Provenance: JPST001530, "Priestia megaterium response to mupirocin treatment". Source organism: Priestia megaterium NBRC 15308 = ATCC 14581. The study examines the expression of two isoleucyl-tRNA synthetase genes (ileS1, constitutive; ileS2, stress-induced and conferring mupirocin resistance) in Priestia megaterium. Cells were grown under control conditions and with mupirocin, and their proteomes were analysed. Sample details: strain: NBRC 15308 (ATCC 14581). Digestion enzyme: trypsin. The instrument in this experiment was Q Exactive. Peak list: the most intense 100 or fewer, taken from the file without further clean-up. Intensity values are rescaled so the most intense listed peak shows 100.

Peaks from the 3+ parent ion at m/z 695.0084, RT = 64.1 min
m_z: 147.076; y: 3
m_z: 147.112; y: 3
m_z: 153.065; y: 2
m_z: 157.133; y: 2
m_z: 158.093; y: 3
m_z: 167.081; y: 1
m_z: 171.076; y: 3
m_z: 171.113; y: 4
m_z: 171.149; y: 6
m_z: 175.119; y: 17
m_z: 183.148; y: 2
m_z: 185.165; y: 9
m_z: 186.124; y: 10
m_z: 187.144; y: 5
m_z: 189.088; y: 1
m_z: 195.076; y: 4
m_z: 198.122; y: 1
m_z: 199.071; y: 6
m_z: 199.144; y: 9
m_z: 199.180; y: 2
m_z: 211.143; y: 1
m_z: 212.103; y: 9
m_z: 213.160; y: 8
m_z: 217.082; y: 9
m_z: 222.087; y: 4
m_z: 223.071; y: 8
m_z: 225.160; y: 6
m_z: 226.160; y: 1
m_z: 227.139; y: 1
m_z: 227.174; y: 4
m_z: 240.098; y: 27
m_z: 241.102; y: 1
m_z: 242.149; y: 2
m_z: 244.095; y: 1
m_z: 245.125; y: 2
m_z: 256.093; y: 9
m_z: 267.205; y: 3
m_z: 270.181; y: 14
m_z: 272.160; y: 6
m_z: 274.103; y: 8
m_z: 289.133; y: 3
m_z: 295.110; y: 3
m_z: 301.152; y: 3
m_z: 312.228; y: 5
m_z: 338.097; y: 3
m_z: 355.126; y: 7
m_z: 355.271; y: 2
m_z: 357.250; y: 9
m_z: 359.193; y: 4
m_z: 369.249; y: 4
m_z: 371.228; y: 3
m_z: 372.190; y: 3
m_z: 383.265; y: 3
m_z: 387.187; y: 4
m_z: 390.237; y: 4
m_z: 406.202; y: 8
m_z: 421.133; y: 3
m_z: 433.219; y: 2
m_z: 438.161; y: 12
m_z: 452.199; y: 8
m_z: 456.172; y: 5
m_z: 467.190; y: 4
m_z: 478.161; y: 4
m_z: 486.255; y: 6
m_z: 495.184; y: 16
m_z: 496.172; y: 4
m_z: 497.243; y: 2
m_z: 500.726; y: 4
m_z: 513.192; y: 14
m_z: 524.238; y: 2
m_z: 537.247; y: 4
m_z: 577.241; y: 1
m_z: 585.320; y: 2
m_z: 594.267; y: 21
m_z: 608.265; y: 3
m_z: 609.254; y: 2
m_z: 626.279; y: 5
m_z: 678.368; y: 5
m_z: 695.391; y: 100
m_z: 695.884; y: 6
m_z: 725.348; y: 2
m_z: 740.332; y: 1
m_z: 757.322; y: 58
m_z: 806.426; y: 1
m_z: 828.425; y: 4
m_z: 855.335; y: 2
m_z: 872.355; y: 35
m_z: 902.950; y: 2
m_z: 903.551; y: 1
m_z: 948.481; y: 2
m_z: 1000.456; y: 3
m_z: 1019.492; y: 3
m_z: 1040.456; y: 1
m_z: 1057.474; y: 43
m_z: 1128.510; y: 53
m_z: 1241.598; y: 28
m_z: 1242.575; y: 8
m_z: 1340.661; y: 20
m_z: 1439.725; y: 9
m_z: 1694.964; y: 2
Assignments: 158.093 y1-NH3, 171.113 int GL, 171.149 int VV-CO, 175.119 y1, 185.165 int LV-CO, 186.124 int GK, 189.088 int DT-CO, 199.071 int DT-H2O, 199.144 int VV, 213.160 int LV, 217.082 int DT, 240.098 b2-H2O, 241.102 b2-H2O iso1, 242.149 int LAG, 245.125 y2-NH3, 256.093 int DTG-H2O, 270.181 int GLV, 272.160 int TGL, 274.103 int DTG, 301.152 int GKD, 312.228 int LVV, 355.126 b3-H2O, 369.249 int GLVV, 371.228 int TGLV, 372.190 int AGKD, 383.265 int VVLA, 387.187 int DTGL, 406.202 y4, 456.172 b4-H2O, 500.726 y9++, 513.192 b5-H2O, 537.247 y5, 577.241 y6-NH3, 594.267 y6, 626.279 b6-H2O, 725.348 b7-H2O, 757.322 y7, 855.335 y8-NH3, 872.355 y8, 1000.456 y9, 1040.456 y10-NH3, 1057.474 y10, 1128.510 y11, 1241.598 y12, 1340.661 y13, 1439.725 y14
First choice: EQDTGLVVLAGKDYGMGSSR
Reliability: almost certain
Chemical formula: C87H143N25O32S; Matched intensity: 63%; Protein match: Aconitate hydratase (acnA, A0A0B6AKJ4); Residues: 769-788; Organism: Priestia megaterium; Measured neutral mass: 2082.003 Da; Residues whose order the peaks leave open: E1-L6, G17-S19